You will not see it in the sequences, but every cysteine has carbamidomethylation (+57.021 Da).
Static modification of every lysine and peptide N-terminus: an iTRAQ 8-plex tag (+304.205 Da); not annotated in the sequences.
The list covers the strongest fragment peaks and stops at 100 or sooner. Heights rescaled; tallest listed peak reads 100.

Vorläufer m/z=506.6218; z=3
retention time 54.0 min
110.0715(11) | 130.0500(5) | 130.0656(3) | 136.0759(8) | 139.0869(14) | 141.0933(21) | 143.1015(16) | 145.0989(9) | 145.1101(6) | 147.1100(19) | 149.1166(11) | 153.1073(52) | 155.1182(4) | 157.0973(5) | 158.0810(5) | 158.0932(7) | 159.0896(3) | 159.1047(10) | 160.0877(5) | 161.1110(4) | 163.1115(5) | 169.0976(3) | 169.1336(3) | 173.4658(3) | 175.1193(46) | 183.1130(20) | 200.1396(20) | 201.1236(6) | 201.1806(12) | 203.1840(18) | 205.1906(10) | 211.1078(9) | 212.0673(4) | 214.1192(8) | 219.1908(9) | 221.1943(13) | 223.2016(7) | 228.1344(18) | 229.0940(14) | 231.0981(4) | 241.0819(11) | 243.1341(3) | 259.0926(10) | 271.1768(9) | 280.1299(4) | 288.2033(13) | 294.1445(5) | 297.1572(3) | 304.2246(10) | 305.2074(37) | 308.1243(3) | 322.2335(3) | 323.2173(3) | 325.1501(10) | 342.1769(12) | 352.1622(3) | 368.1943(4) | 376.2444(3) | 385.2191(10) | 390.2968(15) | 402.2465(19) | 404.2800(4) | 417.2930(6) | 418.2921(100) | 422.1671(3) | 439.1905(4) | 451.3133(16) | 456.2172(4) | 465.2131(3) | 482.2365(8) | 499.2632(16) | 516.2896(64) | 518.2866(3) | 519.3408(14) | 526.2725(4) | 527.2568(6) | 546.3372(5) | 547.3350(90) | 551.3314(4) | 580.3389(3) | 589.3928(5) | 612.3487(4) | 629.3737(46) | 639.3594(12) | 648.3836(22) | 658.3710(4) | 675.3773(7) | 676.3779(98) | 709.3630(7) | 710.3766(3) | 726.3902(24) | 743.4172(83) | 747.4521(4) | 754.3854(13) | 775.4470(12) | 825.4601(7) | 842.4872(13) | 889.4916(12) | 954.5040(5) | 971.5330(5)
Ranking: {"LEEVNLNNIR": "almost certain"}
Bonds covered: 9 of 9 | Precursor neutral mass: 1516.844 Da
Interpreted peaks: 175.1193 -> y1+ +R, 288.2033 -> y2+ +I, 402.2465 -> y3+ +N, 516.2896 -> y4+ +N, 629.3737 -> y5+ +L, 743.4172 -> y6+ +N, 842.4872 -> y7+ +V, 971.5330 -> y8+ +E, 418.2921 -> b1+ +L, 547.3350 -> b2+ +E, 676.3779 -> b3+ +E, 775.4470 -> b4+ +V, 889.4916 -> b5+ +N, 158.0932 -> y1-NH3+, 271.1768 -> y2-NH3+, 385.2191 -> y3-NH3+, 499.2632 -> y4-NH3+, 612.3487 -> y5-NH3+, 726.3902 -> y6-NH3+, 825.4601 -> y7-NH3+, 954.5040 -> y8-NH3+, 658.3710 -> b3-H2O+, 390.2968 -> a1+, 519.3408 -> a2+, 648.3836 -> a3+, 747.4521 -> a4+, 200.1396 -> internal NL-CO, 214.1192 -> internal VN, 228.1344 -> internal NL, 229.0940 -> internal NN, 231.0981 -> internal EE-CO, 241.0819 -> internal EE-H2O, 259.0926 -> internal EE, 342.1769 -> internal NLN, 456.2172 -> internal NLNN

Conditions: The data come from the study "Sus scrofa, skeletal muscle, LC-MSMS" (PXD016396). The sample analysed here came from Sus scrofa domesticus. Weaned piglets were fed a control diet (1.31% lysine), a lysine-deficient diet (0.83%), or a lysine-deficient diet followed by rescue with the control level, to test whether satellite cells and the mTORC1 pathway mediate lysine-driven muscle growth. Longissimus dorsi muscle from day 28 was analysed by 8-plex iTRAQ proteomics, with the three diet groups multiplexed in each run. Experimental condition: run type: fraction series; strain: Duroc x Landrace x Large White crossbred; material: longissimus dorsi skeletal muscle; multiplexed diets: control (1.31% lysine), lysine deficiency (0.83% lysine), lysine rescue, pooled reference; fraction: 14. The peptides result from digestion with trypsin. Precursors were fragmented using HCD; instrument: Orbitrap Fusion.